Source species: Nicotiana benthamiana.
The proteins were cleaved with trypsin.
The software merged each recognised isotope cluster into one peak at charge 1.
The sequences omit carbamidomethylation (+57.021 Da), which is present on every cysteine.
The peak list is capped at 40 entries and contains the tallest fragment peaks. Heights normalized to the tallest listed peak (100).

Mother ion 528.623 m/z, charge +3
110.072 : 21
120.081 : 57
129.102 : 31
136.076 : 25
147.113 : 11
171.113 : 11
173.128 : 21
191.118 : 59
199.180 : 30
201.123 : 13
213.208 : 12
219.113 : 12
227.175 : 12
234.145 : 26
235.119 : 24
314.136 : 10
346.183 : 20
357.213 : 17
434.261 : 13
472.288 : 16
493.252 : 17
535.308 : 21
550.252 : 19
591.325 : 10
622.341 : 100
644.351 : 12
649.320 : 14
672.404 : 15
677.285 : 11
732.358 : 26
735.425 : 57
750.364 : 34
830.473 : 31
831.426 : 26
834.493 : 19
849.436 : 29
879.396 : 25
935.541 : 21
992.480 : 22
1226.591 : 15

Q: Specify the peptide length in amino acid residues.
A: Residue count: 15.

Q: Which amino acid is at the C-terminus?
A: That is lysine (K).

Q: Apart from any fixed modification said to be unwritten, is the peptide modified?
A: None.

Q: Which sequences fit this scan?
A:
1) AFGHHVTVISTSLSK | very strong

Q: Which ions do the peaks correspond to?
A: y1 (147.113), y2 (234.145), y4 (434.261), y5 (535.308), y6 (622.341), y7 (735.425), y8 (834.493), y9 (935.541), b2 (219.113), b5 (550.252), b6 (649.320), b7 (750.364), b8 (849.436), y1-H2O (129.102), b7-H2O (732.358), b8-H2O (831.426), a2 (191.118), VT-CO internal (173.128), VT internal (201.123), imm H (110.072), imm F (120.081)

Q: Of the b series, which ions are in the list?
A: b2, b5, b6, b7 and b8.

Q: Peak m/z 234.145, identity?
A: m/z 234.145 is labelled y2, which refers to the last 2 residues (SK), charge 1+.

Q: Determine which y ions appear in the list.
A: y1, y2, y4, y5, y6, y7, y8 and y9.

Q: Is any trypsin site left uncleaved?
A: Missed sites: 0.